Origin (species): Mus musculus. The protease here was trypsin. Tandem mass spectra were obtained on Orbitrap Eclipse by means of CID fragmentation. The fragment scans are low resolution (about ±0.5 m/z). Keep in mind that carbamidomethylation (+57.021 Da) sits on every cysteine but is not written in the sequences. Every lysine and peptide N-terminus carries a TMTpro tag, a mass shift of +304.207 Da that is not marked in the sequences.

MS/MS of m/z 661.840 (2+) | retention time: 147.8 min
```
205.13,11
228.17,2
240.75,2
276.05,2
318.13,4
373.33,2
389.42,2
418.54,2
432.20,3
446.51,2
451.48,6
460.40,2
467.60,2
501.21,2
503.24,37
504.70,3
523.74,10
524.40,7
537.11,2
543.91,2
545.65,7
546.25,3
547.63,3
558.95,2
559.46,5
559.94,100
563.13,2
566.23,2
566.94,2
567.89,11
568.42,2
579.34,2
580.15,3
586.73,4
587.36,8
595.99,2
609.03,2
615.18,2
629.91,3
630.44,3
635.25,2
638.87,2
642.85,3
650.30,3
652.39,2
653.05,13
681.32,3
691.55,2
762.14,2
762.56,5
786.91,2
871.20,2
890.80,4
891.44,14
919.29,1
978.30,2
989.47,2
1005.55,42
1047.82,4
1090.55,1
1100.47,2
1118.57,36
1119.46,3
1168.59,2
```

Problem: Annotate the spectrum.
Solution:
y1	205.13
y2	318.13
y3	432.20
b4	891.44
b5	1005.55
b6	1118.57
b6-H2O	1100.47
a2	587.36
precursor-H2O 2+	653.05
b6 isotope	1119.46

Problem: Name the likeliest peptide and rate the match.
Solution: FYFENLW
Estimated confidence: very strong

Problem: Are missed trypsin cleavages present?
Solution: Missed cleavages: none.

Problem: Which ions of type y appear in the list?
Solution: y1, y2 and y3.

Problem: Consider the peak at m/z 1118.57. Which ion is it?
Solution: The peak at m/z 1118.57 comes from b6, that is, the first 6 residues (FYFENL), charge 1+.